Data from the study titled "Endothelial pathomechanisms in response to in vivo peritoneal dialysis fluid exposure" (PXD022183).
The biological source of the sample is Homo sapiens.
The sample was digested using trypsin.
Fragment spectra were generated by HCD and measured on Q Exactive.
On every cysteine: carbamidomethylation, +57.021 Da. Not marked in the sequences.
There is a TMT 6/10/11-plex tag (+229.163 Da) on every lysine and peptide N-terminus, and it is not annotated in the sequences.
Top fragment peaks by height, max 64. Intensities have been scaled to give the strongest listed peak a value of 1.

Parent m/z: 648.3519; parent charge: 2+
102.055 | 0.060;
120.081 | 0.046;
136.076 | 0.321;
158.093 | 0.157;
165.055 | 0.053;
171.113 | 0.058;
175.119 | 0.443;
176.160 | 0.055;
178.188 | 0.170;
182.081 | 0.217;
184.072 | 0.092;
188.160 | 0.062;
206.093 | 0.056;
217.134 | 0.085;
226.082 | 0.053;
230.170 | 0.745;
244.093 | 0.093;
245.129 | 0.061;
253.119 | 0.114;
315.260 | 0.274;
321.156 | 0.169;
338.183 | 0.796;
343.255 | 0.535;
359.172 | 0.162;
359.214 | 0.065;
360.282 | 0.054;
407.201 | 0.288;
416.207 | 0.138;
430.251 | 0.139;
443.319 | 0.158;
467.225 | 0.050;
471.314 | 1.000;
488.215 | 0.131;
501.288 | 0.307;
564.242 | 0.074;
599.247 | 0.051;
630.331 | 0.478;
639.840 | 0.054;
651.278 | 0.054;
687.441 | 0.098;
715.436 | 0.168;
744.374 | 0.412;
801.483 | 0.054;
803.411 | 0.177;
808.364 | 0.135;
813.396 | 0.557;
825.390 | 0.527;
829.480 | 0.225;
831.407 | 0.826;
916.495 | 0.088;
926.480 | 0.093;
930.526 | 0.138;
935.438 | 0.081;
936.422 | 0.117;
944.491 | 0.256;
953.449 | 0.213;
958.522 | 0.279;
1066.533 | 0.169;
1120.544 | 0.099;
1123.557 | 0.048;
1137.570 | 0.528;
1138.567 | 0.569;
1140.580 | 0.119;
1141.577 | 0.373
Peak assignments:
175.119	y1
338.183	y2
467.225	y3
825.390	y6
953.449	y7
343.255	b1
471.314	b2
715.436	b4
829.480	b5
958.522	b6
158.093	y1-NH3
321.156	y2-NH3
564.242	y4-NH3
808.364	y6-NH3
935.438	y7-H2O
936.422	y7-NH3
315.260	a1
443.319	a2
687.441	a4
801.483	a5
930.526	a6
639.840	p-NH3^2+
217.134	int PF-CO
226.082	int NE-H2O
244.093	int NE
245.129	int PF
359.172	int PFN
488.215	int PFNE
651.278	int PFNEY
102.055	imm E
120.081	imm F
136.076	imm Y
230.170	intact tag
Match: LQPFNEYR (confidence 99%)
Calculated mass: 1294.6873 Da
Matched intensity: 53%
Cleavages seen: 6 of 7
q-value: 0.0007
Protein: Prostaglandin G/H synthase 1 (PTGS1, P23219)
Measured neutral mass: 1294.689 Da
Residues whose order the peaks leave open: P3-F4